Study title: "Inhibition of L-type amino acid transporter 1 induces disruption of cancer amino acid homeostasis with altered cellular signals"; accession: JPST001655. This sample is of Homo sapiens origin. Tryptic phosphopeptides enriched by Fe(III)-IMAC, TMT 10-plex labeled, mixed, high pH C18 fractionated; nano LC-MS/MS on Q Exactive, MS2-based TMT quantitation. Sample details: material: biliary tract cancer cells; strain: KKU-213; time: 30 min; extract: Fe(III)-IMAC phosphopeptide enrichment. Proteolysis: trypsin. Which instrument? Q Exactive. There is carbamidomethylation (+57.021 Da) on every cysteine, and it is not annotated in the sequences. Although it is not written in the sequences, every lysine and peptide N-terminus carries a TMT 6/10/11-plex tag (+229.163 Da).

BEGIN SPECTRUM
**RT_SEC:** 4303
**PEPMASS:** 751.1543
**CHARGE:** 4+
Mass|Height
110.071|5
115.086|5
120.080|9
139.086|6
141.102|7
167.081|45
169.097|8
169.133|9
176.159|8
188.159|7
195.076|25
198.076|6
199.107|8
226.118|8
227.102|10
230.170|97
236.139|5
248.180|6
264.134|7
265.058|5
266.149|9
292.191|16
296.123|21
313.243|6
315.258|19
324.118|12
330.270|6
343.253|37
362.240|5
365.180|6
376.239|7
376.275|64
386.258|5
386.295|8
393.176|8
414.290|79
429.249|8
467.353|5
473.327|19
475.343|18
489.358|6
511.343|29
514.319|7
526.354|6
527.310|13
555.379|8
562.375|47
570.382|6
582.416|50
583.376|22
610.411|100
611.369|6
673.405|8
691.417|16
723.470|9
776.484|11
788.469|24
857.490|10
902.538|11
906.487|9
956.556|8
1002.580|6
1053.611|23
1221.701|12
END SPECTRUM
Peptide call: LAPVPS(+79.97)PEPQKPAPVS(+79.97)PESVK - 0.99
Share of listed intensity explained: 72%; Bonds covered: 9 of 20; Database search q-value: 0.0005; Source protein: Chromosome alignment-maintaining phosphoprotein 1 (CHAMP1, Q96JM3)
Annotated peaks:
y1: 376.275
y2: 475.343
y3: 562.375
y4: 691.417
y5: 788.469
b1: 343.253
b2: 414.290
b3: 511.343
b4: 610.411
y4-H2O: 673.405
y6-H3PO4: 857.490
y6-H3PO4++: 429.249
y7-H3PO4: 956.556
y8-H3PO4: 1053.611
y8-H3PO4++: 527.310
y10-H3PO4: 1221.701
y13-H3PO4++: 902.538
b6-H3PO4: 776.484
b8-H3PO4: 1002.580
a1: 315.258
a2: 386.295
a4: 582.416
internal AP-CO: 141.102
internal AP: 169.097
internal PE-CO: 199.107
internal PQ: 226.118
internal PE: 227.102
internal PS(+79.97): 265.058
internal PAP: 266.149
internal KPA: 526.354
internal PQK: 583.376
tag ion: 230.170